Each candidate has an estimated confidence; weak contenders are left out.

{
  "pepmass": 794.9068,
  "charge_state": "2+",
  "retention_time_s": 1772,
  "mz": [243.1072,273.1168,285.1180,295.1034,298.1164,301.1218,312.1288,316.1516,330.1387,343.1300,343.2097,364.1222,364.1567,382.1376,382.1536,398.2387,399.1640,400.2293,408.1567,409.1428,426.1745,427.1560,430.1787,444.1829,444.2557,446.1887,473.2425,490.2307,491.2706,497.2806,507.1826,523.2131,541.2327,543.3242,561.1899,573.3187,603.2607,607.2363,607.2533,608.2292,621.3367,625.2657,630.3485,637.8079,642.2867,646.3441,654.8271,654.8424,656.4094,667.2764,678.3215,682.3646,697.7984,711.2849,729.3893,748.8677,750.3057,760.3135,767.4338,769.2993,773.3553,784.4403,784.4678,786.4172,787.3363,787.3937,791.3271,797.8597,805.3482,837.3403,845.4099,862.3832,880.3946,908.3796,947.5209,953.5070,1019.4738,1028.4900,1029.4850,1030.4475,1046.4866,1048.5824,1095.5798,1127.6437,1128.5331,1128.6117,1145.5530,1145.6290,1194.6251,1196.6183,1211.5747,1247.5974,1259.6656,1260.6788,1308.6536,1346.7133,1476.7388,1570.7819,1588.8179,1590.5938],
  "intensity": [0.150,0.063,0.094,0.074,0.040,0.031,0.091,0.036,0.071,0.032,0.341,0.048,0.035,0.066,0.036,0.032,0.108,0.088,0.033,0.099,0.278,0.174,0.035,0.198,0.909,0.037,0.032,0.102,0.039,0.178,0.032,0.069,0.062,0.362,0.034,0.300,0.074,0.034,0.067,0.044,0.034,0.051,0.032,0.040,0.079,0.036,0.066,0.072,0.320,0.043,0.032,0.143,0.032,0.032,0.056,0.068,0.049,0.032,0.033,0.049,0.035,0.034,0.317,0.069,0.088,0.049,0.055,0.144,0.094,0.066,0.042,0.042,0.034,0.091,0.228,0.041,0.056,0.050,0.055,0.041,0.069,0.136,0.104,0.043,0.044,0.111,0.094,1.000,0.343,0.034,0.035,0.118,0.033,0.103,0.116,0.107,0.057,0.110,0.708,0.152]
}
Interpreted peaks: {"343.2097": "y3", "444.2557": "y4", "543.3242": "y5", "656.4094": "y6", "784.4678": "y7", "947.5209": "y8", "1048.5824": "y9", "1145.6290": "y10", "573.3187": "y10++", "1259.6656": "y11", "630.3485": "y11++", "1346.7133": "y12", "243.1072": "b3", "330.1387": "b4", "444.1829": "b5", "541.2327": "b6", "642.2867": "b7", "805.3482": "b8", "1046.4866": "b10", "1145.5530": "b11", "767.4338": "y7-NH3", "1128.6117": "y10-NH3", "621.3367": "y11-H2O++", "312.1288": "b4-H2O", "426.1745": "b5-H2O", "427.1560": "b5-NH3", "625.2657": "b7-NH3", "787.3363": "b8-H2O", "1028.4900": "b10-H2O", "1128.5331": "b11-NH3", "273.1168": "internal GQS", "490.2307": "internal PTYQ", "1029.4850": "b10-H2O isotope"}
Peptide matches:
- GGQSNPTYQLVTPAR (prob. 99%)
Modified residues: none; Chemical formula: C68H109N21O23; Precursor mass error: -0.9 ppm; Cleavages seen: 10 of 14; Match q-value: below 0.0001; Protein match: Phosphotransferase family protein (CCNA_00301, A0A0H3C4Z9); Protein positions: 52-66; Taxon: Caulobacter vibrioides; Observed mass: 1587.799 Da; Order not fixed by the main ion series: G1-Q3, P13-R15

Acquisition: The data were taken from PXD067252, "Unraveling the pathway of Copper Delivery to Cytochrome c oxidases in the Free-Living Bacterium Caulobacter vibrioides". Sample origin: Caulobacter vibrioides NA1000. Conditions of this sample: strain: NA1000; material: whole cells. The protease used was trypsin. Instrument for these spectra: timsTOF Pro.